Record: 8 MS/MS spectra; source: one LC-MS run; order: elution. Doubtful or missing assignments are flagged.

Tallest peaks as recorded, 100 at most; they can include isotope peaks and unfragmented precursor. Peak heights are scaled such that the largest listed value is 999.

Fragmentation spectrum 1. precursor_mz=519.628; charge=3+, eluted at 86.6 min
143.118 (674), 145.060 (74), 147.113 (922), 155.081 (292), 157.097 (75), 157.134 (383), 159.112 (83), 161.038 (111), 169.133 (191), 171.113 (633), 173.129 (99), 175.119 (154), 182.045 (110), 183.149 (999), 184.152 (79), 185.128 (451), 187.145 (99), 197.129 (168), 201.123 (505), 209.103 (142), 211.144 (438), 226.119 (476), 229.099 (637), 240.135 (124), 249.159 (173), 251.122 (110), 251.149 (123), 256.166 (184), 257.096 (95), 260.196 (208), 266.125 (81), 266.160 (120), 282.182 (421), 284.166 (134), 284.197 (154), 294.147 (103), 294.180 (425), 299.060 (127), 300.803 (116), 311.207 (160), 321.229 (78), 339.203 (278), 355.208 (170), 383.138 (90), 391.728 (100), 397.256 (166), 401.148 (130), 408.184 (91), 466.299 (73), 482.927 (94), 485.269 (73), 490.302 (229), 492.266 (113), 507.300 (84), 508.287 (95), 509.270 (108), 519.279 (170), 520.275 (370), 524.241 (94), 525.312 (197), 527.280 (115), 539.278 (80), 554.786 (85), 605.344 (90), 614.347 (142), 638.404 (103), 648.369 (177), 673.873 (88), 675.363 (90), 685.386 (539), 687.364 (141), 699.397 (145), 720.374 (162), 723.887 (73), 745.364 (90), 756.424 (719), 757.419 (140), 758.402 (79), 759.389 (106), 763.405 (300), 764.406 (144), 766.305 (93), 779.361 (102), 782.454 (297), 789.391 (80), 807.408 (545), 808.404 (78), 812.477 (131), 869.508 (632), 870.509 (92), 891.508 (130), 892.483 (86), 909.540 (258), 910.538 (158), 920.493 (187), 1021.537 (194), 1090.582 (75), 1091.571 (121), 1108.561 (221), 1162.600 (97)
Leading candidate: PLALAAEKDGTPVFK (prob. 0.99)
Bonds covered: 11 of 14
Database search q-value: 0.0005
Precursor neutral mass: 1555.862 Da
Termini: one end was not made by the enzyme
Fragment ions: 183.149 -> a2, 147.113 -> y1, 211.144 -> b2, 294.180 -> y2, 282.182 -> b3, 763.405 -> y7, 490.302 -> y4, 256.166 -> internal ALA, 648.369 -> y6, 197.129 -> y3++, 764.406 -> y7 isotope, 891.508 -> y8, 1091.571 -> y10, 1162.600 -> y11, 673.873 -> y13++, 892.483 -> b9-NH3, 184.152 -> a2 isotope, 466.299 -> b5

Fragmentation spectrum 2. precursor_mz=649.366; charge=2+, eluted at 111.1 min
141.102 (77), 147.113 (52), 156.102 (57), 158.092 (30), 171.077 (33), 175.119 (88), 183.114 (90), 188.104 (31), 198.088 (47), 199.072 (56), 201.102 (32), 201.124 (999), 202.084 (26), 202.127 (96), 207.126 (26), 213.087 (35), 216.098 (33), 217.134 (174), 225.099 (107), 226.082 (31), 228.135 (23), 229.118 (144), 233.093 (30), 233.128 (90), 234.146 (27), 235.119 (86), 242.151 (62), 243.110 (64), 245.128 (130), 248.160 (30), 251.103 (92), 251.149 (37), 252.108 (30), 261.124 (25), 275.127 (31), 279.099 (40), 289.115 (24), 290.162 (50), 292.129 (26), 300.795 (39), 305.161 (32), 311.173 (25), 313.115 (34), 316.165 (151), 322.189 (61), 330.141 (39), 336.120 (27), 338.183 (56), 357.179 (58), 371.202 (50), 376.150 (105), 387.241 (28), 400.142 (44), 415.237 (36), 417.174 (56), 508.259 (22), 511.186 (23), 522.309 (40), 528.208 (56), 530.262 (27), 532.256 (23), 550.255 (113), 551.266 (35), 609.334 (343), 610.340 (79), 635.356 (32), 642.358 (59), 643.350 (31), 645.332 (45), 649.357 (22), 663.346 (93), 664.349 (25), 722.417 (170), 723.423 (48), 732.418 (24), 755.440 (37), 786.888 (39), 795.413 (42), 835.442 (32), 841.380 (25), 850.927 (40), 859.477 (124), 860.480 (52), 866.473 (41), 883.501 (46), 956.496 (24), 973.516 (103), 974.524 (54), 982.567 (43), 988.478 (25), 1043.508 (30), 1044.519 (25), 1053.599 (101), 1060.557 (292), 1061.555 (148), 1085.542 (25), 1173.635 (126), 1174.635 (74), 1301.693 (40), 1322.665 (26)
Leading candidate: PFAVQLSGHLTK (prob. 0.90)
Bonds covered: 7 of 11
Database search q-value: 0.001
Precursor neutral mass: 1296.717 Da
Termini: one end was not made by the enzyme
Fragment ions: 217.134 -> a2, 316.165 -> b3, 245.128 -> b2, 1053.599 -> y10, 642.358 -> y6, 147.113 -> y1, 883.501 -> y8, 982.567 -> y9, 866.473 -> y8-NH3, 755.440 -> y7, 415.237 -> b4, 248.160 -> y2, 387.241 -> a4

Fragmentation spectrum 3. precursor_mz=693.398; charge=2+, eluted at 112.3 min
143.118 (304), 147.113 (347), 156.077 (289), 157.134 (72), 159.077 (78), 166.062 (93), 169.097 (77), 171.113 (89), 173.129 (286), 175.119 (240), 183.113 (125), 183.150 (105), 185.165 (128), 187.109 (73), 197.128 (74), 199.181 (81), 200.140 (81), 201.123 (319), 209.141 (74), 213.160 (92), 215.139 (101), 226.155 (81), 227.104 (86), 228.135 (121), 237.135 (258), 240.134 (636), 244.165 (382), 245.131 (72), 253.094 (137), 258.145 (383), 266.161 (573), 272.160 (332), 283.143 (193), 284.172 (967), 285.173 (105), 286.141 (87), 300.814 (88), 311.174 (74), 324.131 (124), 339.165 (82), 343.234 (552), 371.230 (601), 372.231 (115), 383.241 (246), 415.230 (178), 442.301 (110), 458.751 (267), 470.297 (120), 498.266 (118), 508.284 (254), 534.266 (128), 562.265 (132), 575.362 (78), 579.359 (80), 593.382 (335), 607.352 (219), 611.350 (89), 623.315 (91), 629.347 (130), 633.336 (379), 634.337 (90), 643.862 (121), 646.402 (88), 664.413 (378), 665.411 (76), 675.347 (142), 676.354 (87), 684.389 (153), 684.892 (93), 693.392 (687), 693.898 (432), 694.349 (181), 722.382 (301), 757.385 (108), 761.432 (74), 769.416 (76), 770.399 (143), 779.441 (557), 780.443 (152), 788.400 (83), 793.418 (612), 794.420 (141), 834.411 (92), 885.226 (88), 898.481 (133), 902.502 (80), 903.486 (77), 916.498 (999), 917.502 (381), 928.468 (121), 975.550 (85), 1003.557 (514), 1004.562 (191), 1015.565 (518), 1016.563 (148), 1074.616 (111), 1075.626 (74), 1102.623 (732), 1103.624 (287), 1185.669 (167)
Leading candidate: VTGLVHDAPIVHK (prob. 0.99)
Bonds covered: 11 of 12
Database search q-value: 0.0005
Precursor neutral mass: 1384.781 Da
Termini: one end was not made by the enzyme
Fragment ions: 916.498 -> y8, 284.172 -> y2, 1102.623 -> b11, 240.134 -> b3-H2O, 793.418 -> b8, 371.230 -> b4, 266.161 -> y2-H2O, 779.441 -> y7, 343.234 -> a4, 1015.565 -> y9, 1003.557 -> b10, 258.145 -> b3, 917.502 -> y8 isotope, 664.413 -> y6, 147.113 -> y1, 593.382 -> y5, 272.160 -> internal TGL, 201.123 -> b2, 143.118 -> internal GL-CO, 722.382 -> b7, 1103.624 -> b11 isotope, 173.129 -> a2, 458.751 -> y8++, 237.135 -> internal VH, 508.284 -> y9++, 383.241 -> y3, 607.352 -> b6, 1004.562 -> b10 isotope, 1185.669 -> y11, 684.389 -> precursor-H2O++, 780.443 -> y7 isotope, 1016.563 -> y9 isotope, 794.420 -> b8 isotope, 253.094 -> internal HD, 898.481 -> y8-H2O, 185.165 -> internal LV-CO, 183.113 -> b2-H2O, 324.131 -> internal HDA, 643.862 -> y12++, 470.297 -> b5, 372.231 -> b4 isotope, 442.301 -> a5, 285.173 -> y2 isotope, 684.892 -> precursor-H2O++ isotope, 213.160 -> internal LV, 171.113 -> internal GL, 579.359 -> a6, 159.077 -> internal TG, 169.097 -> internal AP, 665.411 -> y6 isotope, 209.141 -> internal VH-CO, 761.432 -> y7-H2O

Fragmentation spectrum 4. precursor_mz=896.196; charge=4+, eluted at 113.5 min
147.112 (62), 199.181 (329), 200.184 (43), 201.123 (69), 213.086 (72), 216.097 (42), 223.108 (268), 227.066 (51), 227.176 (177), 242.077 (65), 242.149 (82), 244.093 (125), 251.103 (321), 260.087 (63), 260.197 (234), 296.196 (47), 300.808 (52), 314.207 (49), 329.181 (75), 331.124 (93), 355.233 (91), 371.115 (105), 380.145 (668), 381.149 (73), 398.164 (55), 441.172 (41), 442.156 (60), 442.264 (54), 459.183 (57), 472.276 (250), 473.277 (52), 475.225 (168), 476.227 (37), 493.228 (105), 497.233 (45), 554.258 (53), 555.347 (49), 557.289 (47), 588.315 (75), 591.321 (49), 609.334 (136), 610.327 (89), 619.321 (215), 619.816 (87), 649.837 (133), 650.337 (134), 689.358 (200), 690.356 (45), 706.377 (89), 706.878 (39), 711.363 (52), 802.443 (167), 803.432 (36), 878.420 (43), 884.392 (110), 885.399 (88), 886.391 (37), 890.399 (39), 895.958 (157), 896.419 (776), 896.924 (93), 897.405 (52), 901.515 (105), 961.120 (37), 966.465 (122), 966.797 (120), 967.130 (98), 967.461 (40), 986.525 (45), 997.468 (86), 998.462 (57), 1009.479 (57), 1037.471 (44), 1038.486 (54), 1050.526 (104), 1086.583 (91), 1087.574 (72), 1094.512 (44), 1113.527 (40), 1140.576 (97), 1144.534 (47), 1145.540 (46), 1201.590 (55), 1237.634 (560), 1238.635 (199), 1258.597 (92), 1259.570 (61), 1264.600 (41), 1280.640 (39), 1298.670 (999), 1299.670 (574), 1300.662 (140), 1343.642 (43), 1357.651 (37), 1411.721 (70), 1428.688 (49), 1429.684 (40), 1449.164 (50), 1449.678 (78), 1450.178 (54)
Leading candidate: LLQDSGAPDGTLNIIHGQH[+57.0215]EAVNFIC[+57.0215]DHPDIK (prob. 0.35); or LLQDSGAPDGTLNIIH[+57.0215]GQHEAVNFIC[+57.0215]DHPDIK (prob. 0.35); or another sequence or form (prob. 0.30)
These differ only in where the modification sits.
Precursor neutral mass: 3580.755 Da
Fragment ions (best match): 199.181 -> a2, 472.276 -> y4, 260.197 -> y2, 227.176 -> b2, 609.334 -> y5, 966.465 -> y25+++, 966.797 -> y25+++ isotope, 884.392 -> y7, 967.130 -> y25+++ 2nd isotope, 331.124 -> internal QDS, 1258.597 -> y10, 355.233 -> b3, 885.399 -> y7 isotope, 997.468 -> y8, 329.181 -> internal TLN, 242.077 -> internal DSG-H2O, 260.087 -> internal DSG, 147.112 -> y1, 442.264 -> internal TLNI, 1038.486 -> b11-NH3, 473.277 -> y4 isotope, 591.321 -> y5-H2O, 1428.688 -> y12, 1144.534 -> y9, 557.289 -> b5, 1145.540 -> y9 isotope, 1037.471 -> y17++, 200.184 -> a2 isotope, 216.097 -> internal SGA, 1264.600 -> b13-H2O, 1429.684 -> y12 isotope, 967.461 -> y25+++ 3rd isotope, 1357.651 -> y11

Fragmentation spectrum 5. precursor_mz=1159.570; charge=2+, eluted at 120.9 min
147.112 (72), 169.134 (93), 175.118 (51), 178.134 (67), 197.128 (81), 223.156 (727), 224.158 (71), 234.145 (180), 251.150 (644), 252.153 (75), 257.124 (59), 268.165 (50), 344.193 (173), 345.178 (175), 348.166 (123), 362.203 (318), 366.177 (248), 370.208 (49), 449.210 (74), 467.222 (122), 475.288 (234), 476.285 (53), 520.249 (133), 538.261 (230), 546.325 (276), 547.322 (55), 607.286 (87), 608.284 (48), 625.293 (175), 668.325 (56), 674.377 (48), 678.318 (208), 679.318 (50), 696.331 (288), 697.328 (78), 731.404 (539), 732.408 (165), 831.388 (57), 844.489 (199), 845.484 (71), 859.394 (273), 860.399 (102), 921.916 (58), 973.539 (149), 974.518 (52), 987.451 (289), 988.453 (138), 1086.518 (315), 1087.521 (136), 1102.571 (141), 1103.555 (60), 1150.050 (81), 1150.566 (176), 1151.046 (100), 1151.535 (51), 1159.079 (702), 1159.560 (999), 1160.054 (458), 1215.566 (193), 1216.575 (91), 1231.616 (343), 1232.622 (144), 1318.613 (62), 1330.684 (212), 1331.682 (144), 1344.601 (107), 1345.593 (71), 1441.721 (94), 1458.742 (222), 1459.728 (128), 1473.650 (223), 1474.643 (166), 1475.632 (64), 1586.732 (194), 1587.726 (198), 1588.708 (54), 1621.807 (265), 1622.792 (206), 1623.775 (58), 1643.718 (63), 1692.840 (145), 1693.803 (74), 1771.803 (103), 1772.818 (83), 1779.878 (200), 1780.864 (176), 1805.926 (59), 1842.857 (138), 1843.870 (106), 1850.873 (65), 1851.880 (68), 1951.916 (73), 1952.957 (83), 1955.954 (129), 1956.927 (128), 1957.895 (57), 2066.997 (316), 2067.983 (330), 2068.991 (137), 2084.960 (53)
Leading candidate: HIDTASAYQVEEEIGQAIQSK picked at isotope +1 (prob. 0.99)
Bonds covered: 19 of 20
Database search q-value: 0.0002
Precursor neutral mass: 2317.125 Da (M+1 peak)
Fragment ions: 223.156 -> a2, 251.150 -> b2, 731.404 -> y7, 1231.616 -> y11, 2067.983 -> y19 isotope, 362.203 -> y3, 2066.997 -> y19, 1086.518 -> b10, 987.451 -> b9, 696.331 -> b7, 546.325 -> y5, 859.394 -> b8, 1621.807 -> y14, 366.177 -> b3, 475.288 -> y4, 538.261 -> b5, 1473.650 -> b13, 1458.742 -> y13, 1330.684 -> y12, 678.318 -> b7-H2O, 1779.878 -> y16, 844.489 -> y8, 1587.726 -> b14 isotope, 1586.732 -> b14, 1215.566 -> b11, 234.145 -> y2, 345.178 -> y3-NH3, 625.293 -> b6, 344.193 -> y3-H2O, 1474.643 -> b13 isotope, 732.408 -> y7 isotope, 973.539 -> y9, 1692.840 -> y15, 1232.622 -> y11 isotope, 1331.682 -> y12 isotope, 1102.571 -> y10, 988.453 -> b9 isotope, 1842.857 -> b17, 2068.991 -> y19 2nd isotope, 1087.521 -> b10 isotope, 520.249 -> b5-H2O, 348.166 -> b3-H2O, 467.222 -> b4, 1344.601 -> b12, 1843.870 -> b17 isotope, 1771.803 -> b16, 860.399 -> b8 isotope, 1441.721 -> y13-NH3, 1216.575 -> b11 isotope, 607.286 -> b6-H2O, 1772.818 -> b16 isotope, 697.328 -> b7 isotope, 252.153 -> b2 isotope, 449.210 -> b4-H2O, 147.112 -> y1, 1345.593 -> b12 isotope, 224.158 -> a2 isotope, 257.124 -> internal GQA, 679.318 -> b7-H2O isotope, 370.208 -> internal IGQA, 608.284 -> b6-H2O isotope, 674.377 -> y6

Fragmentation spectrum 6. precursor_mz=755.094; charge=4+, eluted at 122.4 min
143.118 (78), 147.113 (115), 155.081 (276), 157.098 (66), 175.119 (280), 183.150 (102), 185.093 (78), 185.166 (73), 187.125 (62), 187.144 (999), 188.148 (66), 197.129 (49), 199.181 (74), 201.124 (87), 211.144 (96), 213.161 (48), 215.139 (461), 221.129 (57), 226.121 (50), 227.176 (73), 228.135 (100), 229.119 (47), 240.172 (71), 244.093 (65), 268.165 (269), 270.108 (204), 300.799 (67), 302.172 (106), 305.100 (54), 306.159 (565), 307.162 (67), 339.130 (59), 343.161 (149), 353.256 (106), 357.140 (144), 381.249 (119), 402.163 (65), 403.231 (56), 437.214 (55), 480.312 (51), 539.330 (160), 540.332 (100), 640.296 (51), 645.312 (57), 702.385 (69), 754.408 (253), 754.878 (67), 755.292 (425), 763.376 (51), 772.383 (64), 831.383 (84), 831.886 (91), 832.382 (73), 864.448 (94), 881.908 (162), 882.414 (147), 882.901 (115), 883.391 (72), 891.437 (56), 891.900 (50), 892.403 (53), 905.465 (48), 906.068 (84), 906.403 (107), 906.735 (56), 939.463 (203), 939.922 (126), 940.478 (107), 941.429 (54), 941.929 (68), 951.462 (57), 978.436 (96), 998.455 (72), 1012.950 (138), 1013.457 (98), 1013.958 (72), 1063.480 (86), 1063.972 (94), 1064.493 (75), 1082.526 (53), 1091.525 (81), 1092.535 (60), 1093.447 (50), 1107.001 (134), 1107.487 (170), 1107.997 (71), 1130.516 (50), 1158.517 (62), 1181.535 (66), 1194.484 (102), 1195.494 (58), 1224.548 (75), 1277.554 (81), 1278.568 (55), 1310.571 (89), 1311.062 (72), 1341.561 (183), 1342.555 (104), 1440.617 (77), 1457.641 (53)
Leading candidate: TLSPGDSFSTFDTP[+15.9949]YCRVGLGICYDMR (prob. 0.75); or TLSPGDSFSTFDTPYCRVGLGICYDM[+15.9949]R (prob. 0.15)
These differ only in where the modification sits.
Precursor neutral mass: 3016.347 Da
Fragment ions (best match): 187.144 -> a2, 306.159 -> y2, 215.139 -> b2, 175.119 -> y1, 270.108 -> internal PGD, 881.908 -> y15++, 882.414 -> y15++ isotope, 357.140 -> internal SPGD, 1012.950 -> y17++, 1107.001 -> y19++, 906.403 -> y24+++ isotope, 302.172 -> b3, 228.135 -> internal GLG, 1013.457 -> y17++ isotope, 1063.972 -> y18++ isotope, 831.886 -> y14++ isotope, 1063.480 -> y18++, 831.383 -> y14++, 906.068 -> y24+++, 832.382 -> y14++ 2nd isotope, 1013.958 -> y17++ 2nd isotope, 307.162 -> y2 isotope, 188.148 -> a2 isotope, 906.735 -> y24+++ 2nd isotope, 640.296 -> b7-H2O, 197.129 -> b2-H2O

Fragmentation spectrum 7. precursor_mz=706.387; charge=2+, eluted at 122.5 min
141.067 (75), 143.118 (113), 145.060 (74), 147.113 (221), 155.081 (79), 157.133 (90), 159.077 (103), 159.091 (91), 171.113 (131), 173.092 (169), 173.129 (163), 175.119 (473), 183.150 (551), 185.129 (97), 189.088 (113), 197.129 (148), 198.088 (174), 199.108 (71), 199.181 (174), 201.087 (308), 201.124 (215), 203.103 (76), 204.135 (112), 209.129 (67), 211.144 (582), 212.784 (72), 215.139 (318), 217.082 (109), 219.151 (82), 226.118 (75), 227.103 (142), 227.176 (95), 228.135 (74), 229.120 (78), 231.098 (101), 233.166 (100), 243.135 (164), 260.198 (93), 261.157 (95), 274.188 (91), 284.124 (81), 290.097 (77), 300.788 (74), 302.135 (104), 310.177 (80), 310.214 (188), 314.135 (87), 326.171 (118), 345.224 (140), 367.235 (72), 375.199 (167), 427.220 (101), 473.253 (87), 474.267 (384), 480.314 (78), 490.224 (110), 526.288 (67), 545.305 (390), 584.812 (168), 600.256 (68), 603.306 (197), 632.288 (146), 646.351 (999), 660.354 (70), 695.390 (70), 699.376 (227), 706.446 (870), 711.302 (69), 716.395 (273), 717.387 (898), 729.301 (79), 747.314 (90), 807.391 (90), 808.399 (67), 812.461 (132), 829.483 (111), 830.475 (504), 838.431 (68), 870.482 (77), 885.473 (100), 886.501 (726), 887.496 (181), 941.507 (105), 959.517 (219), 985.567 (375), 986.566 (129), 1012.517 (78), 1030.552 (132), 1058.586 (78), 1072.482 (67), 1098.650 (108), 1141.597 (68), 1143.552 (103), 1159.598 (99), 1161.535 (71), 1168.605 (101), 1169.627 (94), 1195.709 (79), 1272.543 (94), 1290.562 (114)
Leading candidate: SEPLVGIILDNGGK (prob. 0.90)
Bonds covered: 12 of 13
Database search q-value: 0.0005
Precursor neutral mass: 1410.759 Da
Fragment ions: 886.501 -> y9, 985.567 -> y10, 716.395 -> y7, 699.376 -> y7-NH3, 147.113 -> y1, 603.306 -> y6, 310.214 -> internal PLV, 375.199 -> y4, 812.461 -> y8-NH3, 986.566 -> y10 isotope, 189.088 -> a2, 204.135 -> y2, 829.483 -> y8, 490.224 -> y5, 217.082 -> b2, 1098.650 -> y11, 427.220 -> b4, 261.157 -> y3, 314.135 -> b3, 1195.709 -> y12, 367.235 -> internal PLVG, 526.288 -> b5

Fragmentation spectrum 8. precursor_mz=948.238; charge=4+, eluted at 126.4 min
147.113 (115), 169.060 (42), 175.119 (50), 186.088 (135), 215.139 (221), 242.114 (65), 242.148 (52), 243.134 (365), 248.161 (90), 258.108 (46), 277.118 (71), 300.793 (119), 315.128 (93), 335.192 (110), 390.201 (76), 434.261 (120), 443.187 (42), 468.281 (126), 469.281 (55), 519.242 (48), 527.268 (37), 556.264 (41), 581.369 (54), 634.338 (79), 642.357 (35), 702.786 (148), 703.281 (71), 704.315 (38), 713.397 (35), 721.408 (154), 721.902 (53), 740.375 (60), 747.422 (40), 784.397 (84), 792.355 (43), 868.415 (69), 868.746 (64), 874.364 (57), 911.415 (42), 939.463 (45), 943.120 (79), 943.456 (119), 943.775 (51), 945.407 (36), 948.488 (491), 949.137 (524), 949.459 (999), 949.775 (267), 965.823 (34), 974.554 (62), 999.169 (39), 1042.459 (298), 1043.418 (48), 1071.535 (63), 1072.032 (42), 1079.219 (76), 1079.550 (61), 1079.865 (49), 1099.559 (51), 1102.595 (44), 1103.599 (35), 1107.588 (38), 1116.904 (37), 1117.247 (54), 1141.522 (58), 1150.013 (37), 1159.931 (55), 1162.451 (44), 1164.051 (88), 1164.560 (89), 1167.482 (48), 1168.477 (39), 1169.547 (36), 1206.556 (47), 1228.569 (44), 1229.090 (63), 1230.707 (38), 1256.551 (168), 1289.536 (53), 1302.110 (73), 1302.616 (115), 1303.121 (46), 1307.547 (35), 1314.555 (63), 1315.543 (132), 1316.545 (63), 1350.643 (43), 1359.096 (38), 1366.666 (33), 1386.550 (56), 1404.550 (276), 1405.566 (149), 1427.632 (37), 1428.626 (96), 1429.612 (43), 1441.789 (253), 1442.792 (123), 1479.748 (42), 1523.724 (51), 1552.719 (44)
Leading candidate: ANEQLAAVVAETQKN[+0.9840]GTISVVLGGDHSMAIGSISGHAR (prob. 0.60); or ANEQLAAVVAETQKNGTISVVLGGDHSMAIGSISGHAR picked at isotope +1 (prob. 0.25); or another sequence or form (prob. 0.15)
Deamidation and a 13C precursor both add about 1 Da.
Precursor neutral mass: 3788.923 Da
Fragment ions (best match): 243.134 -> y7+++, 186.088 -> b2, 315.128 -> b3, 784.397 -> y8, 1099.559 -> y11, 1523.724 -> b31-NH3++, 175.119 -> y1, 1552.719 -> y16, 443.187 -> b4, 169.060 -> b2-NH3, 556.264 -> b5, 527.268 -> y5, 1169.547 -> y12-NH3

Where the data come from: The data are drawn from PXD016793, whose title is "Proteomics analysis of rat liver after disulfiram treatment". The biological material was derived from Rattus norvegicus. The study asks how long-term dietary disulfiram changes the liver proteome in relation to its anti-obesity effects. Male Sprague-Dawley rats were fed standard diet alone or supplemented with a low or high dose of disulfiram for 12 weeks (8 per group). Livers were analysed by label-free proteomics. Conditions of this sample: strain: Sprague-Dawley; material: liver; treatment: disulfiram; dose: 100 mg/kg body weight; medium: standard diet; time: 12 weeks. Proteins were cut into peptides with trypsin. The peptide ions were fragmented by HCD; the mass spectrometer was Q Exactive.